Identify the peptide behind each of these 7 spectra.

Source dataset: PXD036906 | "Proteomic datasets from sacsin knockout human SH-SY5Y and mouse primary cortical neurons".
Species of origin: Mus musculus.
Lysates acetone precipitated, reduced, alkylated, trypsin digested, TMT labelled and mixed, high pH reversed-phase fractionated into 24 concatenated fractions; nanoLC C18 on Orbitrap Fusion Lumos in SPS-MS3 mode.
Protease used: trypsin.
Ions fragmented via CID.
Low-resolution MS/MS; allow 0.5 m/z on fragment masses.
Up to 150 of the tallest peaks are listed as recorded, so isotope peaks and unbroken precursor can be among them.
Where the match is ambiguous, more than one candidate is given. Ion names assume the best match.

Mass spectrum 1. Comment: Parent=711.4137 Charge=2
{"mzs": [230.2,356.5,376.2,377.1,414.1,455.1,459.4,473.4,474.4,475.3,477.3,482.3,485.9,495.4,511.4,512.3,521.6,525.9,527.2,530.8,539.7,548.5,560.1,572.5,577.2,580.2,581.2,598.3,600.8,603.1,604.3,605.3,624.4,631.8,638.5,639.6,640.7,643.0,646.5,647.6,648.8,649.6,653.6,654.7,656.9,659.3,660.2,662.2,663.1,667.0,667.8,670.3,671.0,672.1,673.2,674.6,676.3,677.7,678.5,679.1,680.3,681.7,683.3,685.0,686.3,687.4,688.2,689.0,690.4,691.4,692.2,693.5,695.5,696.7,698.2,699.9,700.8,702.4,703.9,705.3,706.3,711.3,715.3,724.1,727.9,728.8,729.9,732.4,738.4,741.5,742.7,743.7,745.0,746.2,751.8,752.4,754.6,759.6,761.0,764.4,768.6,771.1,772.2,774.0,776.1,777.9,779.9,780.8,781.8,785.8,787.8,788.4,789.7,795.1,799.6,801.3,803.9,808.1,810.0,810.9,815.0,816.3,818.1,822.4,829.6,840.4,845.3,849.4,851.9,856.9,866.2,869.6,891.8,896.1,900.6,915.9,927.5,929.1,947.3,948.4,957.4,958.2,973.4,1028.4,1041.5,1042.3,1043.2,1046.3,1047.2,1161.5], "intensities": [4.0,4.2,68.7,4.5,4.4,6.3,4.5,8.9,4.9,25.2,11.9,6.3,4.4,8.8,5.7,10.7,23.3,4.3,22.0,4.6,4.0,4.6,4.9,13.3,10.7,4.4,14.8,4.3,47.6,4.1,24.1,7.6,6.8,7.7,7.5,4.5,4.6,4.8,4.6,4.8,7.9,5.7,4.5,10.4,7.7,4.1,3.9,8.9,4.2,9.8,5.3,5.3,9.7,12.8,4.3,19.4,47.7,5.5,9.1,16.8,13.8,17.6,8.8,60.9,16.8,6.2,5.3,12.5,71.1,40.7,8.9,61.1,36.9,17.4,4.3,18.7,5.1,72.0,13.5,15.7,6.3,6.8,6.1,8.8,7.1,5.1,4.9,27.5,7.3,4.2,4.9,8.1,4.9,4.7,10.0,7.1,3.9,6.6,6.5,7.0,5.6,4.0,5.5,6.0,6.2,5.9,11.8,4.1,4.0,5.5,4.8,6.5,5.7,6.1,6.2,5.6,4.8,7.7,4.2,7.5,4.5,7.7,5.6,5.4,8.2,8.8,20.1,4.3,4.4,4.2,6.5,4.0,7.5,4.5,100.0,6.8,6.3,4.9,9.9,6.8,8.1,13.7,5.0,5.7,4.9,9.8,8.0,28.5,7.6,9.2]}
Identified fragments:
376.2	y1 +K(tmt)
475.3	y2 +V
604.3	y3 +E
732.4	y4 +Q
1161.5	y8
577.2	b5
690.4	b6 +L
947.3	b8 +QE
715.3	y4-NH3
702.4	parent-H2O++
377.1	y1 13C
605.3	y3 13C
691.4	b6 13C
948.4	b8 13C
Interpretation: FLTSQLQEVK(tmt) (confidence 98%)
Formula: C62[13C]4H109N14[15N]O19
Precursor error: -0.0 ppm

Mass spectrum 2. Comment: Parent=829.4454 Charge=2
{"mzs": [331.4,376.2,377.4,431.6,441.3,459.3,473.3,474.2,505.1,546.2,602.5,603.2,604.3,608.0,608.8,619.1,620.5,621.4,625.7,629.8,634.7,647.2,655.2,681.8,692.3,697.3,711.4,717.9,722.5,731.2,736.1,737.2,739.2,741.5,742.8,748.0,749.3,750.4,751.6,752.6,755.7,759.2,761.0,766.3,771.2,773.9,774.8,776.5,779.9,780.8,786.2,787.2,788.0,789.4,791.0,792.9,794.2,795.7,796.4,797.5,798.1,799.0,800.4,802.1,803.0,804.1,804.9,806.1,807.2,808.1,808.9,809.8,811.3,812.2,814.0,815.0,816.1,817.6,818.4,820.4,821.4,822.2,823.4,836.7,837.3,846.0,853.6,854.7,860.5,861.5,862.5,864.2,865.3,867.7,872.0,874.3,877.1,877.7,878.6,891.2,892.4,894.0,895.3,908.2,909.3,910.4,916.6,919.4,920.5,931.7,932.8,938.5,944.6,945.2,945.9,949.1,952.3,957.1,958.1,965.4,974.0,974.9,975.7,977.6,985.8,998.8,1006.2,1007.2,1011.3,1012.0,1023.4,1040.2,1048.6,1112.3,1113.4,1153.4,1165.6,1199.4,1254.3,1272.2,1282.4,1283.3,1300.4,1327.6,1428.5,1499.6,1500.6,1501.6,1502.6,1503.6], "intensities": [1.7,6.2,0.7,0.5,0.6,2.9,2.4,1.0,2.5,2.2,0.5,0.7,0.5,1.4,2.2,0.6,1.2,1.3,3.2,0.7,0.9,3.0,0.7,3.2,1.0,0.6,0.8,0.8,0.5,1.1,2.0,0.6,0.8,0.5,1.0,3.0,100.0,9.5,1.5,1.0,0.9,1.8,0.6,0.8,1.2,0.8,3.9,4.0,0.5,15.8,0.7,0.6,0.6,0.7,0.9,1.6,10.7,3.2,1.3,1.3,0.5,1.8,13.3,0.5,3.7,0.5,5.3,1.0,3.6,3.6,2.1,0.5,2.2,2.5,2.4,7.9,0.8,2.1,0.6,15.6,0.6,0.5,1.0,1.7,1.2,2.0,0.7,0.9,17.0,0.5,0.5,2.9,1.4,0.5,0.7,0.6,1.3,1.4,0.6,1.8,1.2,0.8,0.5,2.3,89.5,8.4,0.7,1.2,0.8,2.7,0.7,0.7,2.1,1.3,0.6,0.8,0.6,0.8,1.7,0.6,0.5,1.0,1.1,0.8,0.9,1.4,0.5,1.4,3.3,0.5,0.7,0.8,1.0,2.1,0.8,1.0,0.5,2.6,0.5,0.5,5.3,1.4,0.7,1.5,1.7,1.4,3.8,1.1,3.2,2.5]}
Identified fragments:
376.2	y1 +K(tmt)
505.1	y2 +E
749.3	y4 +PF
864.2	y5 +D
1011.3	y6 +F
1112.3	y7 +T
1199.4	y8 +S
459.3	b2 +(tmt)-TQ
546.2	b3 +S
647.2	b4 +T
794.2	b5 +F
909.3	b6 +D
1282.4	b9 +PFE
820.4	parent-H2O++
377.4	y1 13C
750.4	y4 13C
865.3	y5 13C
910.4	b6 13C
1113.4	y7 13C
1283.3	b9 13C
Interpretation: (tmt)-TQSTFDPFEK(tmt) (confidence 99%)
Formula: C70[13C]8H118N14[15N]2O23
Precursor error: -0.1 ppm

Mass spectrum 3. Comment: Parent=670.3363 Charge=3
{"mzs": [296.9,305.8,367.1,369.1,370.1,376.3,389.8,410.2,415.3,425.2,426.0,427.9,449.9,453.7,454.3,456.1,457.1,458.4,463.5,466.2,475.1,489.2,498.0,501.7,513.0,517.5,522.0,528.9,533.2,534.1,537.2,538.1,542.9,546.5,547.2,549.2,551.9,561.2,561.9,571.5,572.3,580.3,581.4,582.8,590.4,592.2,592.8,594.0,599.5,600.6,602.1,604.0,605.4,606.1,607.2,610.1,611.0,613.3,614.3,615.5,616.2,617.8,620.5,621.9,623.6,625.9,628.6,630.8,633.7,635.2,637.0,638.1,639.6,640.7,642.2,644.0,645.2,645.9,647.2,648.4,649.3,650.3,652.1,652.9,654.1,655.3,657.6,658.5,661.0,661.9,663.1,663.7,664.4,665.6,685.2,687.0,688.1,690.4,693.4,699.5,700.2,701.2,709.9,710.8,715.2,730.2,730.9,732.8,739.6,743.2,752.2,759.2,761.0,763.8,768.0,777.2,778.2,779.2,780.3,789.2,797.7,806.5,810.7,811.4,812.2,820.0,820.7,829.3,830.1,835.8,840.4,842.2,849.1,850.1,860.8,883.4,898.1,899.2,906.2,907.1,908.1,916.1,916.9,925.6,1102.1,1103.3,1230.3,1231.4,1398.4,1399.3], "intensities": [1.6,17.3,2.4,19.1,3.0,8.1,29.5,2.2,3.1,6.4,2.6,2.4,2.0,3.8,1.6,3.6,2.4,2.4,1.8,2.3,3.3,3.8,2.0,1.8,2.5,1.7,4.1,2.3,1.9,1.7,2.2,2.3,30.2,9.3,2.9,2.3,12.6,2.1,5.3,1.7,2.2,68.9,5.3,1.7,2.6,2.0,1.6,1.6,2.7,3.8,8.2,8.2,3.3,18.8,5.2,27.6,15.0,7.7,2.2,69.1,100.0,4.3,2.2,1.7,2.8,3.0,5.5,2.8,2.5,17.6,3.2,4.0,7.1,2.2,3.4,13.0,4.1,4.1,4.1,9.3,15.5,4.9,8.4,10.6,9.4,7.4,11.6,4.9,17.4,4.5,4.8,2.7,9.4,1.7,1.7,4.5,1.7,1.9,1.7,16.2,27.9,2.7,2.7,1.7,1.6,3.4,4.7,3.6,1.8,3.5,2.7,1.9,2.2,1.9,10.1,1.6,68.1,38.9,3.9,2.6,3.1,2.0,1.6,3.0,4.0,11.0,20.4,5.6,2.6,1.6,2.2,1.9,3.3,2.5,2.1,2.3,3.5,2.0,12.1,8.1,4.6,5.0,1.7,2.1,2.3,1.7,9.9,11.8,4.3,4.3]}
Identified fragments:
369.1	y3 +PPR
456.1	y4 +S
513.0	y5 +G
610.1	y6 +P
305.8	y6++
778.2	y8 +PA
389.8	y8++
906.2	y10 +GA
546.5	y11++ +W
700.2	b5
829.3	b6 +E
916.1	b7 +S
580.3	b9++ +WG
1230.3	b10 +A
616.2	b10++
664.4	b11++ +P
1398.4	b12 +A
699.5	b12++
820.7	b15++ +PGS
370.1	y3 13C
701.2	b5 13C
779.2	y8 13C
830.1	b6 13C
907.1	y10 13C
1399.3	b12 13C
Interpretation: (tmt)-GGPC(cam)VESWGAPAPGSPPR via the M+1 peak (confidence 99%)
Formula: C85[13C]4H135N24[15N]O26S

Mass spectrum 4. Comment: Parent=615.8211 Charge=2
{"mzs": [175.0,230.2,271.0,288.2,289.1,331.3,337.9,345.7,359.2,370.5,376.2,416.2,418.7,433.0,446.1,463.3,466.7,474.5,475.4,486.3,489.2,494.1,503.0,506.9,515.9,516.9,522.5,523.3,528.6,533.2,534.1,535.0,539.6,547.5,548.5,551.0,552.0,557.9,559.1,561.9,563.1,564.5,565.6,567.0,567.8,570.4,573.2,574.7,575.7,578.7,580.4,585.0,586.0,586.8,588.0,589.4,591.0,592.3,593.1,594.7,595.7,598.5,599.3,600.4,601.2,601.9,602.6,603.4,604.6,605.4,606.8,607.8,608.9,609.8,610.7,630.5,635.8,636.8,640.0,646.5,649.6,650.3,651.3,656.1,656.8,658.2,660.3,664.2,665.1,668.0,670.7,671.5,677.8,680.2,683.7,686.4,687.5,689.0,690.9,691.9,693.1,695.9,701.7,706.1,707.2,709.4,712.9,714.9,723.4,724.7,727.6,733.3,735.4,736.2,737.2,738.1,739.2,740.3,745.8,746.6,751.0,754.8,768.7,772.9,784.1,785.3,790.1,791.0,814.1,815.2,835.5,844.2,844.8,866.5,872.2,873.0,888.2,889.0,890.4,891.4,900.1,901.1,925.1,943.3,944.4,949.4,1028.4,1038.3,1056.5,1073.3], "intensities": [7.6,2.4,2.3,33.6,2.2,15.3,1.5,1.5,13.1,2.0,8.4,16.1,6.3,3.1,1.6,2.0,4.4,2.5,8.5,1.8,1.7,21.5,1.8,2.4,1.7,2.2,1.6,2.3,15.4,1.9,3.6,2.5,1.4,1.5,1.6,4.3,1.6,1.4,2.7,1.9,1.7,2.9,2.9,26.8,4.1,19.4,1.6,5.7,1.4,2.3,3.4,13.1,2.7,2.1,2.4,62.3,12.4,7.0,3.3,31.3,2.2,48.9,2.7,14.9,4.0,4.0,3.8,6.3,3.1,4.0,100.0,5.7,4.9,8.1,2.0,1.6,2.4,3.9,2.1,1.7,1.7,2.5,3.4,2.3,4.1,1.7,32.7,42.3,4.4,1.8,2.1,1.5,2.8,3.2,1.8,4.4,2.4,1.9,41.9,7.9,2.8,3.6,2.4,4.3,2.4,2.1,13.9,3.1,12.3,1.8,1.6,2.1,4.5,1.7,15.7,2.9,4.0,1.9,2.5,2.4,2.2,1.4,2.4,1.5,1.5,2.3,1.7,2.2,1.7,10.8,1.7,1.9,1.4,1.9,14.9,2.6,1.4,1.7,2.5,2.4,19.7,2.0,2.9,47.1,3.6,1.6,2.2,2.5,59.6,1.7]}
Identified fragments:
175.0	y1 +R
288.2	y2 +I
359.2	y3 +A
416.2	y4 +G
567.0	y5 +C(triox)
680.2	y6 +I
737.2	y7 +G
900.1	y8 +Y
494.1	b2 +(tmt)-TY
551.0	b3 +G
664.2	b4 +I
815.2	b5 +C(triox)
872.2	b6 +G
943.3	b7 +A
1056.5	b8 +I
271.0	y2-NH3
1038.3	b8-H2O
606.8	parent-H2O++
552.0	b3 13C
665.1	b4 13C
738.1	y7 13C
873.0	b6 13C
901.1	y8 13C
944.4	b7 13C
Interpretation: (tmt)-TYGIC(triox)GAIR (confidence 90%)
Formula: C49[13C]4H88N13[15N]O17S
Precursor error: -0.1 ppm

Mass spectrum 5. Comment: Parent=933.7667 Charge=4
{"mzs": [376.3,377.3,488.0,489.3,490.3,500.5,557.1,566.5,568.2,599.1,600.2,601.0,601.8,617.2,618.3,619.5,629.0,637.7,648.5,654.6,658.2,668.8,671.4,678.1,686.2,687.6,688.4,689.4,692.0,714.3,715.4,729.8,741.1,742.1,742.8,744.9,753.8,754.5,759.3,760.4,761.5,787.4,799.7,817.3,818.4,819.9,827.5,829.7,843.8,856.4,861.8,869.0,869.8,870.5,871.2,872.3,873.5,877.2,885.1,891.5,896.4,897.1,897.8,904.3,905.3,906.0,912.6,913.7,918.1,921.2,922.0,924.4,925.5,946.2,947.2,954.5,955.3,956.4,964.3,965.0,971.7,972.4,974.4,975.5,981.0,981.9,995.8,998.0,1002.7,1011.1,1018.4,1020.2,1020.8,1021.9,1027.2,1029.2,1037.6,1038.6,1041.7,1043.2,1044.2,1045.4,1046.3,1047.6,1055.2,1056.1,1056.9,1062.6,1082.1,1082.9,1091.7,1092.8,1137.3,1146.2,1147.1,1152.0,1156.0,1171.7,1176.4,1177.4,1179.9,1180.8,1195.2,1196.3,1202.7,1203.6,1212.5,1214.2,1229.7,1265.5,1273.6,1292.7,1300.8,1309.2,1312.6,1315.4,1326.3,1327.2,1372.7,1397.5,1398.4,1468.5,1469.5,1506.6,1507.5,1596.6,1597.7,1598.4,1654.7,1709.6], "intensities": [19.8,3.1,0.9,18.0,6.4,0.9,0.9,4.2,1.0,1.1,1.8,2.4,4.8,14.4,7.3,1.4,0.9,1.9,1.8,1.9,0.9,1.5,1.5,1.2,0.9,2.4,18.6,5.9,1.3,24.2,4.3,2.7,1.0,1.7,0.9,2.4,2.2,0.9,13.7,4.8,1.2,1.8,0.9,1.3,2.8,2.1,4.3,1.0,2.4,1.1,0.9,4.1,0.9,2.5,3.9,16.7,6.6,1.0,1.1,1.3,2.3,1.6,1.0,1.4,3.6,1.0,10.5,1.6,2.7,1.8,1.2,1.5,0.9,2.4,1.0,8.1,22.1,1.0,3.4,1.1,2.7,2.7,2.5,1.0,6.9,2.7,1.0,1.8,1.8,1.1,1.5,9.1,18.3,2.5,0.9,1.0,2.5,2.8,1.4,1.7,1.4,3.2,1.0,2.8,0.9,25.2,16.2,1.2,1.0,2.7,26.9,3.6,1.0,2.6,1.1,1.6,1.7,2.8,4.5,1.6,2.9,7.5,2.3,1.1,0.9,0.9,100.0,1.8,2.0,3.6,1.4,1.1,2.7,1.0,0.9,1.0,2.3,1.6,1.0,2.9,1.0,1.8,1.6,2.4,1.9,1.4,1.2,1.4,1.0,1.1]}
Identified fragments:
869.0	y18++
912.6	y19++ +S
981.0	y20++ +H
1037.6	y21++ +L
1300.8	y27++
954.5	b17++
Interpretation: (tmt)-LNSSSVSNLAAVGDLLHSSQASLTAALGLRPAPAGR via the M+1 peak (confidence 90%)
Formula: C157[13C]4H273N48[15N]O52

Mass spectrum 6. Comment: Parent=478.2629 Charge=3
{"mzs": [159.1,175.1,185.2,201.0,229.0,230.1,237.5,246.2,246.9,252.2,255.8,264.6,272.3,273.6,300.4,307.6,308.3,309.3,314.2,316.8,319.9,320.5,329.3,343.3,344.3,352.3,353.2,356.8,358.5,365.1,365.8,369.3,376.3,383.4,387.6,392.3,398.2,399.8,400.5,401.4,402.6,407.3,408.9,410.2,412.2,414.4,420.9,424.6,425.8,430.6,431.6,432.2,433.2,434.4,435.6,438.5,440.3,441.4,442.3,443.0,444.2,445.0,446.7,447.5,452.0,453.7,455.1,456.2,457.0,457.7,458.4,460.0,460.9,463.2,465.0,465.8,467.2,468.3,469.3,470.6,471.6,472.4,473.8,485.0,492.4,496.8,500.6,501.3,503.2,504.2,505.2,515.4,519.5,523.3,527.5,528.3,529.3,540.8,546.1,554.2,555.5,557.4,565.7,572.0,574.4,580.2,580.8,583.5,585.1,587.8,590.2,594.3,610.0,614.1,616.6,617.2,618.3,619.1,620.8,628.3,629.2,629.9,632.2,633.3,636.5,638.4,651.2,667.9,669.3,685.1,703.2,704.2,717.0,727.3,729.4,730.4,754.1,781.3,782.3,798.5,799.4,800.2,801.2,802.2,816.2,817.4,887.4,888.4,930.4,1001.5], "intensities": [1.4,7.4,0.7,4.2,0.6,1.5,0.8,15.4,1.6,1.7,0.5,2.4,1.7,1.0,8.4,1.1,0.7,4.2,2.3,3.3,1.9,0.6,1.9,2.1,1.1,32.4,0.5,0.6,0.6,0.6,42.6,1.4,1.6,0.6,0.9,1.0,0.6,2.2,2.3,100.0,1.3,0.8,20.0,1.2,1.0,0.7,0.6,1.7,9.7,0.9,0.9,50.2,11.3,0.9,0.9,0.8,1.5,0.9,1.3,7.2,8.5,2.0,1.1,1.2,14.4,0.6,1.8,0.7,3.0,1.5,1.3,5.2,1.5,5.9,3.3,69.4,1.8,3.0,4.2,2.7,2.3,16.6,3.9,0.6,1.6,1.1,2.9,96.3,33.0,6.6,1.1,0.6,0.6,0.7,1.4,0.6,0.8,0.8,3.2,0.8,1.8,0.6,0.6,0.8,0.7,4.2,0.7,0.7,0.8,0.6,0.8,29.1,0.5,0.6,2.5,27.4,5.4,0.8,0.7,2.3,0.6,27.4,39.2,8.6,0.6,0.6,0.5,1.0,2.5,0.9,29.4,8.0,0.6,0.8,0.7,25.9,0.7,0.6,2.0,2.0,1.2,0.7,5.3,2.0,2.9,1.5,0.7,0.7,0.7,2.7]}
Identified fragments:
175.1	y1 +R
246.2	y2 +A
432.2	y3 +W
503.2	y4 +A
632.2	y5 +E
316.8	y5++
703.2	y6 +A
352.3	y6++
408.9	y7++ +I
444.2	y8++ +A
546.1	b3 +(tmt)-NTT
617.2	b4 +A
730.4	b5 +I
365.8	b5++
401.4	b6++ +A
465.8	b7++ +E
1001.5	b8 +A
501.3	b8++
594.3	b9++ +W
629.9	b10++ +A
472.4	parent-H2O+++
433.2	y3 13C
504.2	y4 13C
618.3	b4 13C
633.3	y5 13C
704.2	y6 13C
Interpretation: (tmt)-NTTAIAEAWAR (confidence 99%)
Formula: C60[13C]4H102N17[15N]O19
Precursor error: -0.3 ppm
Specificity: one end was not made by the enzyme

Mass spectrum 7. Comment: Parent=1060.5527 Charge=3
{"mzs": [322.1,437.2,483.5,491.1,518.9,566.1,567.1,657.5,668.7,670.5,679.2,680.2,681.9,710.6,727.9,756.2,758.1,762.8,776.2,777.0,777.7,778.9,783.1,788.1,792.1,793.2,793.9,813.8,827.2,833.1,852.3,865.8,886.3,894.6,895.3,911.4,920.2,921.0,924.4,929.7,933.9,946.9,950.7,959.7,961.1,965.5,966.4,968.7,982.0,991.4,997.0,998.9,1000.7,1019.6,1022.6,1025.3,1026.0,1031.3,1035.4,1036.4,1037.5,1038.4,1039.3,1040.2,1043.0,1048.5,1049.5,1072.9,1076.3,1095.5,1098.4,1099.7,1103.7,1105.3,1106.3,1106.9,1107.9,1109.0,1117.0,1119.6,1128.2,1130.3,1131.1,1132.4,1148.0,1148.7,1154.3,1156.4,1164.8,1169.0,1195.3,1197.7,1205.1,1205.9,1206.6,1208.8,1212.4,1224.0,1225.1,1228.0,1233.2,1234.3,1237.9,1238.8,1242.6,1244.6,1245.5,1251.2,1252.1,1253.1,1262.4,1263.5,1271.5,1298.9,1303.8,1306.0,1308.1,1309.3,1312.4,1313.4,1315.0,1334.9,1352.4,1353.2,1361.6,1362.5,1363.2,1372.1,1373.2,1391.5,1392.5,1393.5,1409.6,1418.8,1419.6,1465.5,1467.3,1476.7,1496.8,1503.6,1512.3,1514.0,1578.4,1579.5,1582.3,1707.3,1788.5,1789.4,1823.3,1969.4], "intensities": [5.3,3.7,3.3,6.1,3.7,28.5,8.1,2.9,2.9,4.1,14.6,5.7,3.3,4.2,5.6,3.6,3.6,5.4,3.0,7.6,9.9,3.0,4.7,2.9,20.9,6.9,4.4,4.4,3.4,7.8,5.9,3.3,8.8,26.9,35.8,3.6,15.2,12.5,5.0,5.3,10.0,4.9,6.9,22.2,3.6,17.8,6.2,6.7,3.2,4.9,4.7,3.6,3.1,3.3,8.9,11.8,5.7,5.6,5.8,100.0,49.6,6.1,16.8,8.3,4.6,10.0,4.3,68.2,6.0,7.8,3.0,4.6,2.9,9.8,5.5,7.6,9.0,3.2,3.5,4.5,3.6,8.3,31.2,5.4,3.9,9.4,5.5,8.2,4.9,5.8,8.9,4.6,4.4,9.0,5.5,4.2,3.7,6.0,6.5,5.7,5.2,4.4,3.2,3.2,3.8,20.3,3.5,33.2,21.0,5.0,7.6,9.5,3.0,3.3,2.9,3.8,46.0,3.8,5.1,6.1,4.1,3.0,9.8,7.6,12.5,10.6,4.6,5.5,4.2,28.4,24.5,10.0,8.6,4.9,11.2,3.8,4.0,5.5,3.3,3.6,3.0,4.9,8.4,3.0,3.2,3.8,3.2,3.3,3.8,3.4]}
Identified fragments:
322.1	y2 +FR
437.2	y3 +D
566.1	y4 +E
679.2	y5 +I
792.1	y6 +L
920.2	y7 +Q
991.4	y8 +A
1105.3	y9 +N
1361.6	y12 +GAQ
895.3	y16++
959.7	y17++ +E
1072.9	y19++ +PE
1107.9	y20++ +A
965.5	b7
1036.4	b8 +A
1391.5	b11 +PEE
1130.3	b20++
1251.2	b22++ +QL
1308.1	b23++ +I
1244.6	b10-H2O
886.3	y16-NH3++ or y16-H2O++
567.1	y4 13C
680.2	y5 13C
793.2	y6 13C
966.4	b7 13C
1037.5	b8 13C
1106.3	y9 13C
1245.5	b10-H2O 13C
1362.5	y12 13C
1392.5	b11 13C
Interpretation: (tmt)-PLLIGELAPEEPSQDGAQNAQLIEDFR (confidence 99%)
Formula: C137[13C]4H224N35[15N]O47
Precursor error: +0.4 ppm